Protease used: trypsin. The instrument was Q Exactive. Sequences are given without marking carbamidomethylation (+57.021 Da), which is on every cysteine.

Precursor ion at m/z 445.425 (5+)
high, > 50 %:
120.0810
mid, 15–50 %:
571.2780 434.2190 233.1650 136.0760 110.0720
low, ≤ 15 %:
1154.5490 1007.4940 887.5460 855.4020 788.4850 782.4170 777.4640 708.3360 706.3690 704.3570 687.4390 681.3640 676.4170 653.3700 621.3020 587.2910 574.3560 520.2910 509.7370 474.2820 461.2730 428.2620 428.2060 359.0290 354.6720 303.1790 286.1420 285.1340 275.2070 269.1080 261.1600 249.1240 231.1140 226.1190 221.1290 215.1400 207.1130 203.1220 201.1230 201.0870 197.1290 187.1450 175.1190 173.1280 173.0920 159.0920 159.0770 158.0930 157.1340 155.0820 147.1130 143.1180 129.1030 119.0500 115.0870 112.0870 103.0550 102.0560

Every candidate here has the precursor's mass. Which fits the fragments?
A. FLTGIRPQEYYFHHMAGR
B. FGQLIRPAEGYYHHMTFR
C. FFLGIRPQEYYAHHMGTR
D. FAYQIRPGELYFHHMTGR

A fits best.

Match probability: 99%
Fragment annotation: [(102.06, "E immonium"), (110.07, "H immonium"), (112.09, "R-NH3 immonium"), (120.08, "F immonium"), (136.08, "Y immonium"), (158.09, "y1-NH3"), (159.08, "int(TG)"), (175.12, "y1"), (187.15, "int(LT-CO)"), (197.13, "int(LT-H2O)"), (215.14, "int(LT)"), (226.12, "int(PQ)"), (233.17, "a2"), (261.16, "b2"), (269.11, "int(HM)"), (285.13, "int(FH)"), (286.14, "y5²⁺"), (303.18, "y3"), (354.67, "y6²⁺"), (428.21, "y7²⁺"), (428.26, "int(TGIR)"), (434.22, "y4"), (509.74, "y8²⁺"), (571.28, "y5"), (621.30, "y15³⁺"), (708.34, "y6"), (855.40, "y7")]